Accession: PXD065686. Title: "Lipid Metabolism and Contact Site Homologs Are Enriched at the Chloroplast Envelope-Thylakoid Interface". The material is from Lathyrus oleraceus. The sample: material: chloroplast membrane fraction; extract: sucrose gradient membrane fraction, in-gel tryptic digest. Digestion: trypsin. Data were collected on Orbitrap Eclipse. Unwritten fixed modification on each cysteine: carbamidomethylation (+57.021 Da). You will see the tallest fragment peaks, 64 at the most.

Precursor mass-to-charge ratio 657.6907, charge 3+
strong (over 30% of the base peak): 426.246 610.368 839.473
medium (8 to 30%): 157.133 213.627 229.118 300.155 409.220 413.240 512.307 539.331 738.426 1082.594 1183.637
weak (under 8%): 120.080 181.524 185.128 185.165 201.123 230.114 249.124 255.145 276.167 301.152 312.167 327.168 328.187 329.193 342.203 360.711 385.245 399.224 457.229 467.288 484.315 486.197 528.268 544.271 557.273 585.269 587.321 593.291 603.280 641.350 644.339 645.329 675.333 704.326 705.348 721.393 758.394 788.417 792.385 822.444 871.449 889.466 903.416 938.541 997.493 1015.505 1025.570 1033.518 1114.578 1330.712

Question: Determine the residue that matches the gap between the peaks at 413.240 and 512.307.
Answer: Difference 99.067, in line with valine (V) (residue mass 99.068).

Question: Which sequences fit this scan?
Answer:
* ALDLVEFTGSVTQAIPGPR (prob. 99%)

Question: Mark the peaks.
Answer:
imm(F) 120.080
a2 157.133
b2 185.128
int VT 201.123
y4++ 213.627
int LD 229.118
int TQ 230.114
int FT 249.124
y2-NH3 255.145
b3 300.155
int TQA 301.152
y3-NH3 312.167
int DLV 328.187
y3 329.193
int LDL 342.203
a4 385.245
y4-NH3 409.220
b4 413.240
y4 426.246
int DLVE 457.229
a5 484.315
b5 512.307
y5 539.331
y6 610.368
b6 641.350
y7-NH3 721.393
y7 738.426
b7 788.417
y8-NH3 822.444
y8 839.473
b8-H2O 871.449
b8 889.466
y9 938.541
b10-H2O 1015.505
y10 1025.570
b10 1033.518
y11 1082.594
b11-H2O 1114.578
y12 1183.637
y13 1330.712

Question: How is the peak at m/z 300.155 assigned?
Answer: mz=300.155; ion=b3; description=the first 3 residues (ALD), charge 1+

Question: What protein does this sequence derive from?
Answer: Nudix hydrolase domain-containing protein (KIW84_052770, A0A9D4W1M1, Pisum sativum), residues 88 to 106 (not unique: other genes encoding it, 17).